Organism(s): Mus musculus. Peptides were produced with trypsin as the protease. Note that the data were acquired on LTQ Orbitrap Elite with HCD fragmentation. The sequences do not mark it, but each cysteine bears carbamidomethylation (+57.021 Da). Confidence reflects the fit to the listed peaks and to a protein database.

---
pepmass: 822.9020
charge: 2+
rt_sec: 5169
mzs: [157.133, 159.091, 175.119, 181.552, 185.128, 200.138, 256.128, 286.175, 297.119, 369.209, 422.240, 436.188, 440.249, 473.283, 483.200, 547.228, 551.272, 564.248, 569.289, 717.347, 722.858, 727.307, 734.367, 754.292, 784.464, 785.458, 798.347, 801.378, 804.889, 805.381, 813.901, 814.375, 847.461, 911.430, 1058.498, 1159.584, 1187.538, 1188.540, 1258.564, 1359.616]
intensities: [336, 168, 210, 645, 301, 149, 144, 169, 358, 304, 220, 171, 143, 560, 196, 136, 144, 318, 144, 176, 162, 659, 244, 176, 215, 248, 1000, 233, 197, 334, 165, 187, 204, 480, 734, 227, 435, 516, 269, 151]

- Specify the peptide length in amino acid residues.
  14 amino acid residues.

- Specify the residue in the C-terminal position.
  K = lysine.

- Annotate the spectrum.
  y6 (798.347), y8 (1058.498), y5 (727.307), y9 isotope (1188.540), y7 (911.430), y9 (1187.538), a2 (157.133), y4 (564.248), b4-H2O (369.209), b2 (185.128), y10 (1258.564), b7 (734.367), b8 (847.461), prec-NH3(2+) (814.375), y3 (436.188), b3 (286.175), prec-H2O(2+) (813.901), y11 (1359.616), b6-H2O (569.289), b5-H2O (440.249), y4-NH3 (547.228)

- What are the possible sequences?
  ALTTAEFLAYQCEK
Posterior probability: 0.99

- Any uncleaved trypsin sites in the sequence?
  No, none.

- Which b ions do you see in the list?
  b2, b3, b7 and b8.

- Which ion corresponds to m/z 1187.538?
  Peak m/z 1187.538 -> y9: the last 9 residues (EFLAYQCEK), charge 1+.

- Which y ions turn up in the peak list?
  y3, y4, y5, y6, y7, y8, y9, y10 and y11.